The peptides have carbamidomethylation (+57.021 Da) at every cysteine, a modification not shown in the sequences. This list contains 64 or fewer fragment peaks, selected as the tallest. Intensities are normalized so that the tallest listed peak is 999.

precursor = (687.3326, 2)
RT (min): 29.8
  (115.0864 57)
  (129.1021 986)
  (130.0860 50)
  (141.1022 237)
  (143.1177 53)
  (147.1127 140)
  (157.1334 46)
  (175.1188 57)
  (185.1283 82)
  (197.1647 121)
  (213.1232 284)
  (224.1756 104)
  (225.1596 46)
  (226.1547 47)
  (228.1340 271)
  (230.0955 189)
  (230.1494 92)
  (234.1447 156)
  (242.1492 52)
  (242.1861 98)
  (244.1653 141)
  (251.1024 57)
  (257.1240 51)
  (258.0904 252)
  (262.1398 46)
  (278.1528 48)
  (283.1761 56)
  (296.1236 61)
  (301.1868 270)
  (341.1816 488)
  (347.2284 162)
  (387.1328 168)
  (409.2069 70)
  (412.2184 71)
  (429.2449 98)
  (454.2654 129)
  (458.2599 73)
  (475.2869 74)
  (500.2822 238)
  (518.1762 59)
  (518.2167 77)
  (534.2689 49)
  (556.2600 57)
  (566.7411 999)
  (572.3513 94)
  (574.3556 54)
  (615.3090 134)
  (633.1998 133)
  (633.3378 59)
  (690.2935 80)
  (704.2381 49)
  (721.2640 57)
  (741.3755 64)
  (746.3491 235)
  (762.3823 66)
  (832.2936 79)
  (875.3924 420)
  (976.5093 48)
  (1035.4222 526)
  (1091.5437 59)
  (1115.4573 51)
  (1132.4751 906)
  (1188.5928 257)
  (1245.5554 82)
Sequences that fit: {"KLPCEMDAQGPK": "99%"}
Chemical formula: C57H96N16O19S2; Protein: Testin (TES, Q9UGI8); Residues: 193-204; Protein's organism: Homo sapiens; Measured neutral mass: 1372.651 Da; Residues the ladder does not order: none
Matched peaks: 129.1021: y1-18, 130.0860: y1-17, 147.1127: y1, 224.1756: b2-18, 225.1596: b2-17, 226.1547: y2-18, 230.0955: internal PC-28, 242.1861: b2, 244.1653: y2, 257.1240: internal AQG, 258.0904: internal PC, 283.1761: y3-18, 301.1868: y3, 387.1328: internal PCE, 412.2184: y4-17, 429.2449: y4, 500.2822: y5, 518.1762: internal PCEM, 518.2167: y9^2, 566.7411: y10^2, 615.3090: y6, 633.1998: internal PCEMD, 704.2381: internal PCEMDA, 746.3491: y7, 875.3924: y8, 1035.4222: y9, 1115.4573: y10-17, 1132.4751: y10, 1245.5554: y11

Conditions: The biological source of the sample is Homo sapiens. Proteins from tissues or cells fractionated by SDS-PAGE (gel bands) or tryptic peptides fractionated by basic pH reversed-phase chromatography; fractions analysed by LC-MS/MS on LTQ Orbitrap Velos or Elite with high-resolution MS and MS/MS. Recorded for this sample: clinical group: histologically normal; time: adult; material: B cells; extract: basic reversed-phase peptide fractionation; method: basic reversed-phase fractionation, LTQ Orbitrap Elite; fraction: 20. Fragmentation type: HCD.